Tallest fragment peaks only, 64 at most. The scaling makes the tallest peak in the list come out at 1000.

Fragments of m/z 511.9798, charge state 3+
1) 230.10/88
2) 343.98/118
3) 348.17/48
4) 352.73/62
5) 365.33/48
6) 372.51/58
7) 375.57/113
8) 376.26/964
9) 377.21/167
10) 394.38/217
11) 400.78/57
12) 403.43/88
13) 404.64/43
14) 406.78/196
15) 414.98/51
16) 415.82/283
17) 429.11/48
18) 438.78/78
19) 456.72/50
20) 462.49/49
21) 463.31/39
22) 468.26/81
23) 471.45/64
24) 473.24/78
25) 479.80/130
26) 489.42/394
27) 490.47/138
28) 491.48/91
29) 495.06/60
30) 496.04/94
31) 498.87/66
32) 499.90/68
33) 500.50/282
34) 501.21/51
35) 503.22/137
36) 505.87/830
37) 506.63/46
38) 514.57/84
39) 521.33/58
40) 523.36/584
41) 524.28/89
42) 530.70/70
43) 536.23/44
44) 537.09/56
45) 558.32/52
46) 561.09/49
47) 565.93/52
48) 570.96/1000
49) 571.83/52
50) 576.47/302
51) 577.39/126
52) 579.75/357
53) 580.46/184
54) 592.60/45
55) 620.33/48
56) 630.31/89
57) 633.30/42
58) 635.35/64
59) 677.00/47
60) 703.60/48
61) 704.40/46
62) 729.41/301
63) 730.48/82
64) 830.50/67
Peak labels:
y1 376.26
y2 489.42
y3 576.47
y5²⁺ 403.43
b4 630.31
b5 729.41
b6 830.50
b6²⁺ 415.82
b7²⁺ 479.80
b8²⁺ 523.36
b9²⁺ 579.75
y3-H2O 558.32
y5-H2O²⁺ 394.38
b6-H2O²⁺ 406.78
b9-H2O²⁺ 570.96
precursor-H2O³⁺ 505.87
y1 M+1 377.21
y2 M+1 490.47
y3 M+1 577.39
b5 M+1 730.48
Candidate sequences: {"[TMT6plex]-GLTEVTQSLK[TMT6plex]": "almost certain, 99%"}
PTMs: a TMT 6/10/11-plex tag on the N-terminus and a TMT 6/10/11-plex tag on K10 | Theoretical neutral mass: 1532.9180 Da | Error: -0.2 ppm | Explained intensity: 67% | Cleavages seen: 6 of 9 | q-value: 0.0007 | Order taken from the database: G1-E4

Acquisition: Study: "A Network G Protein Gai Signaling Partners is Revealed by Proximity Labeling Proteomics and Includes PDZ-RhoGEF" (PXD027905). Taxon: Homo sapiens. Cleaved with trypsin. These are CID spectra acquired on Orbitrap Fusion. Expect fragment mass errors of up to 0.5 m/z.